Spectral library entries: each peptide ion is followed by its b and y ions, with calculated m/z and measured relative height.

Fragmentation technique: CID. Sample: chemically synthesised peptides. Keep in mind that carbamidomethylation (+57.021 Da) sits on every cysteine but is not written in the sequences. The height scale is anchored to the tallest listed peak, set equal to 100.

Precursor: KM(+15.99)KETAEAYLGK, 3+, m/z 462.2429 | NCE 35
147.113 / 8% <y1>
204.134 / 19% <y2>
276.138 / 15% <b2>
317.218 / 23% <y3>
353.184 / 15% <b6^2>
376.203 / 4% <y7^2>
404.233 / 8% <b3>
417.705 / 23% <b7^2>
426.727 / 15% <y8^2>
453.223 / 19% <b8^2>
480.282 / 38% <y4>
533.275 / 8% <b4>
534.755 / 4% <b9^2>
551.319 / 77% <y5>
555.295 / 12% <y10^2>
591.297 / 8% <b10^2>
619.808 / 15% <b11^2>
628.813 / 100% <y11^2>
634.323 / 4% <b5>
680.361 / 58% <y6>
705.360 / 8% <b6>
751.398 / 15% <y7>

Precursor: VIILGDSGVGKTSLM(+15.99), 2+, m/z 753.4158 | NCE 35
213.160 / 1% <b2>
279.137 / 10% <y2>
326.244 / 18% <b3>
366.169 / 7% <y3>
404.715 / 1% <y8^2>
439.328 / 15% <b4>
448.231 / 2% <y9^2>
467.217 / 17% <y4>
496.349 / 7% <b5>
505.745 / 4% <y10^2>
520.311 / 4% <b11^2>
534.255 / 5% <y11^2>
570.835 / 4% <b12^2>
590.798 / 23% <y12^2>
595.312 / 25% <y5>
611.376 / 14% <b6>
614.351 / 11% <b13^2>
647.340 / 40% <y13^2>
652.333 / 100% <y6>
670.893 / 15% <b14^2>
698.408 / 28% <b7>
703.882 / 19% <y14^2>
808.423 / 37% <y8>
854.498 / 68% <b9>
895.455 / 24% <y9>
911.520 / 23% <b10>
1010.482 / 18% <y10>
1039.615 / 24% <b11>
1067.504 / 68% <y11>
1140.662 / 20% <b12>
1180.588 / 23% <y12>
1227.694 / 17% <b13>
1293.672 / 6% <y13>
1340.778 / 40% <b14>

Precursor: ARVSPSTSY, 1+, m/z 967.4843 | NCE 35
327.214 / 9% <b3>
370.161 / 7% <y3>
414.246 / 24% <b4>
457.193 / 1% <y4>
511.299 / 3% <b5>
554.246 / 100% <y5>
598.331 / 11% <b6>
641.278 / 29% <y6>
699.378 / 18% <b7>
740.346 / 6% <y7>
786.410 / 56% <b8>
896.447 / 8% <y8>

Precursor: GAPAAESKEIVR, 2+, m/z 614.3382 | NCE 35
368.193 / 1% <b5>
387.271 / 3% <y3>
466.264 / 5% <y8^2>
477.748 / 25% <b10^2>
497.235 / 2% <b6>
501.783 / 2% <y9^2>
516.314 / 5% <y4>
550.309 / 100% <y10^2>
584.267 / 6% <b7>
585.828 / 3% <y11^2>
644.409 / 3% <y5>
712.362 / 1% <b8>
731.441 / 8% <y6>
841.405 / 2% <b9>
860.484 / 8% <y7>
931.521 / 6% <y8>
954.489 / 5% <b10>
1002.558 / 2% <y9>
1053.557 / 2% <b11>